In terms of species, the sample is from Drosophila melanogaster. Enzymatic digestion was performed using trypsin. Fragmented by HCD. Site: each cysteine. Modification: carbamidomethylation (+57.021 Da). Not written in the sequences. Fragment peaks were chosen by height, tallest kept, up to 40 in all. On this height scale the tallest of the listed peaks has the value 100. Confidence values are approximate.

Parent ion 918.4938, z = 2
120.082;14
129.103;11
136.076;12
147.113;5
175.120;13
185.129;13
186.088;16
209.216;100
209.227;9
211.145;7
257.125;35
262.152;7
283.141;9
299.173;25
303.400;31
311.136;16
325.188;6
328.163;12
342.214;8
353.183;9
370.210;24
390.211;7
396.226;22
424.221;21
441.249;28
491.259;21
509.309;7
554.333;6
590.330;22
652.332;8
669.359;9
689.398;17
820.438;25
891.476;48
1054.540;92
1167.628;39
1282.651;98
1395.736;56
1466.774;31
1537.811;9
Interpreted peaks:
136.076 → imm. Y
175.120 → y_1
185.129 → b_2
186.088 → AN internal
257.125 → ANA internal
262.152 → y_2
299.173 → b_3
328.163 → ANAA internal
342.214 → a_4
353.183 → b_4-17
370.210 → b_4
390.211 → y_3
424.221 → b_5-17
441.249 → b_5
491.259 → y_4
554.333 → b_6
590.330 → y_5
652.332 → b_7-17
669.359 → b_7
689.398 → y_6
820.438 → y_7
891.476 → y_8
1054.540 → y_9
1167.628 → y_10
1282.651 → y_11
1395.736 → y_12
1466.774 → y_13
1537.811 → y_14
Peptide call: LANAAIDIYAMVVTQSR
Posterior probability: 99%
PTMs: none
Chemical formula: C80H134N22O25S
Mass error: +6.5 ppm
Explained intensity: 75%
Neutral mass: 1834.973 Da